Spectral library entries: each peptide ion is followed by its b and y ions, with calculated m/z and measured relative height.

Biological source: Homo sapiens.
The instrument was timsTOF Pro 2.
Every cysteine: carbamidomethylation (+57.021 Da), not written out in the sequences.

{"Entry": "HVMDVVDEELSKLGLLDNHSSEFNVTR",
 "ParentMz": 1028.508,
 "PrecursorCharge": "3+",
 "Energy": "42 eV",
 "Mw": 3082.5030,
 "ms2": [[237.135, 80, "b2"], [368.175, 16, "b3"], [483.202, 100, "b4"], [527.729, 71, "b9++"], [582.270, 37, "b5"], [627.787, 69, "b11++"], [748.377, 15, "b13++"], [796.366, 32, "b7"], [852.421, 57, "y7"], [915.479, 36, "y16++"], [947.485, 31, "b17++"], [1080.058, 29, "y19++"], [1144.579, 31, "y20++"], [1202.093, 37, "y21++"], [1358.675, 45, "y24++"], [1382.662, 16, "b12"], [1424.195, 59, "y25++"], [1473.729, 40, "y26++"], [1588.771, 37, "y14"]]}

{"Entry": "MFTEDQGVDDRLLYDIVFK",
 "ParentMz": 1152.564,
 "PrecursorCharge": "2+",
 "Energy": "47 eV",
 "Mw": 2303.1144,
 "ms2": [[294.181, 50, "y2"], [393.250, 57, "y3"], [506.334, 50, "y4"], [621.361, 23, "y5"], [624.233, 25, "b5"], [752.292, 100, "b6"], [1023.409, 100, "b9"], [1281.720, 52, "y10"], [1683.768, 52, "b14"]]}

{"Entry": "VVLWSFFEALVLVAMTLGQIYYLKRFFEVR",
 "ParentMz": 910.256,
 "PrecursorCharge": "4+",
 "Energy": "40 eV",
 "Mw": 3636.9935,
 "ms2": [[199.144, 40, "b2"], [312.228, 25, "b3"], [498.307, 24, "b4"], [831.462, 100, "y12++"], [859.972, 56, "y13++"], [916.515, 12, "y14++"], [967.038, 9, "y15++"], [1032.559, 55, "y16++"], [1068.077, 36, "y17++"], [1079.556, 22, "b9"], [1117.611, 22, "y18++"], [1174.153, 59, "y19++"], [1192.640, 41, "b10"], [1223.688, 33, "y20++"], [1291.708, 9, "b11"], [1315.748, 21, "y22++"], [1380.270, 34, "y23++"], [1570.854, 29, "y26++"]]}

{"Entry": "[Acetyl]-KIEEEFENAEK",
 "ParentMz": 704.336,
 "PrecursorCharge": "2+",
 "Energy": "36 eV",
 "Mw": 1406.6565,
 "ms2": [[413.239, 68, "b3"], [461.235, 53, "y4"], [671.325, 36, "b5"], [737.346, 47, "y6"], [866.389, 100, "y7"], [995.432, 50, "y8"]]}

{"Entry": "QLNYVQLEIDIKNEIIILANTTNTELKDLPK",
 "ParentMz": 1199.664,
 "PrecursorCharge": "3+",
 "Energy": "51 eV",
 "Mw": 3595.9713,
 "ms2": [[519.256, 58, "b4"], [618.325, 18, "b5"], [746.383, 20, "b6"], [859.467, 53, "b7"], [1101.594, 71, "b9"], [1134.644, 18, "y20++"], [1305.242, 22, "y23++"], [1369.763, 67, "y24++"], [1426.305, 100, "y25++"]]}

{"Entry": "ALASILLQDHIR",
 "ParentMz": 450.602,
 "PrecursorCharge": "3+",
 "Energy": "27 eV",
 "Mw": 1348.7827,
 "ms2": [[288.203, 13, "y2"], [425.262, 26, "y3"], [447.761, 100, "y7++"], [540.289, 38, "y4"], [668.347, 15, "y5"], [781.432, 12, "y6"], [894.516, 56, "y7"], [1007.600, 39, "y8"]]}

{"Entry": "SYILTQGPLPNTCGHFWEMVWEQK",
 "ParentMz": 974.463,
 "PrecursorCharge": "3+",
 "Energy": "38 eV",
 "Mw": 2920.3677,
 "ms2": [[251.103, 22, "b2"], [364.187, 100, "b3"], [404.214, 25, "y3"], [477.271, 81, "b4"], [578.318, 33, "b5"], [590.293, 45, "y4"], [689.362, 38, "y5"], [706.377, 8, "b6"], [763.398, 58, "b7"], [820.398, 18, "b15++"], [860.451, 37, "b8"], [869.379, 25, "y13++"], [926.401, 20, "y14++"], [949.445, 17, "y7"], [973.535, 8, "b9"], [974.927, 39, "y15++"], [1051.494, 28, "b18++"], [1079.995, 79, "y17++"], [1108.506, 81, "y18++"], [1166.548, 43, "b20++"], [1172.536, 40, "y19++"], [1223.059, 54, "y20++"], [1279.601, 19, "y21++"], [1336.143, 9, "y22++"]]}

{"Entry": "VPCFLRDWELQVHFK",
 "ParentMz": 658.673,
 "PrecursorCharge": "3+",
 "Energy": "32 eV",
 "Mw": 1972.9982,
 "ms2": [[294.181, 76, "y2"], [386.229, 36, "y6++"], [431.240, 33, "y3"], [658.367, 16, "y5"], [679.354, 67, "y10++"], [937.972, 100, "y14++"], [1444.704, 61, "b11"]]}

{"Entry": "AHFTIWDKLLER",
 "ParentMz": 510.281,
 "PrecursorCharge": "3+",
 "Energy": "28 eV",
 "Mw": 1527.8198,
 "ms2": [[209.103, 69, "b2"], [417.246, 52, "y3"], [457.219, 34, "b4"], [480.269, 41, "y7++"], [530.330, 20, "y4"], [570.303, 95, "b5"], [587.335, 69, "y9++"], [658.425, 56, "y5"], [660.869, 16, "y10++"], [773.452, 34, "y6"], [959.531, 100, "y7"], [1072.615, 19, "y8"]]}

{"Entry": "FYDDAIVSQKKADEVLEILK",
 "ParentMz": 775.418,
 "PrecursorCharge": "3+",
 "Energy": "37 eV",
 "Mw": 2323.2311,
 "ms2": [[311.139, 30, "b2"], [373.281, 100, "y3"], [541.193, 45, "b4"], [579.342, 29, "y10++"], [584.288, 24, "b10++"], [612.230, 30, "b5"], [707.419, 57, "y12++"], [741.367, 35, "b13++"], [750.935, 14, "y13++"], [800.469, 74, "y14++"], [824.383, 27, "b7"], [855.423, 38, "b15++"], [857.011, 83, "y15++"], [892.530, 14, "y16++"], [911.965, 24, "b16++"], [950.044, 61, "y17++"], [958.546, 11, "y8"], [1007.557, 46, "y18++"], [1029.583, 45, "y9"], [1089.089, 14, "y19++"], [1089.570, 57, "b19++"]]}

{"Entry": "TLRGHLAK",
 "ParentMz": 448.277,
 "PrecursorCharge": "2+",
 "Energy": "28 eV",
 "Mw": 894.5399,
 "ms2": [[371.240, 80, "b3"], [468.293, 34, "y4"], [525.314, 34, "y5"], [565.320, 100, "b5"], [678.405, 69, "b6"], [681.415, 72, "y6"], [749.442, 34, "b7"]]}

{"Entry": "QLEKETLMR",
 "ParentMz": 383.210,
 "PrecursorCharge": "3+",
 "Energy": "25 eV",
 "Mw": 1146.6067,
 "ms2": [[306.159, 61, "y2"], [419.243, 100, "y3"], [499.287, 16, "b4"], [520.291, 41, "y4"], [649.334, 47, "y5"], [777.429, 14, "y6"]]}